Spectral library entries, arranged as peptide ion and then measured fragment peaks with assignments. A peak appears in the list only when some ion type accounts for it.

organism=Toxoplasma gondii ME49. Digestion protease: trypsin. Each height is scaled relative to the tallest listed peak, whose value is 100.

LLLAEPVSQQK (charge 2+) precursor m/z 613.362
(686.384, 100) <y6>
(999.548, 58) <y9>
(886.463, 53) <y8>
(815.425, 38) <y7>
(797.414, 17) <y7-18>
(314.171, 13) <LAE internal>
(490.259, 13) <y4>
(427.255, 12) <LLAE internal>
(343.695, 8) <y6(2+)>
Match confidence: 99%

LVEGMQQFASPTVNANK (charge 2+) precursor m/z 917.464
(901.473, 100) <y9>
(830.438, 75) <y8>
(743.405, 69) <y7>
(1048.545, 41) <y10>
(1176.599, 38) <y11>
(446.235, 34) <y4>
(213.160, 26) <b2>
Match confidence: 99%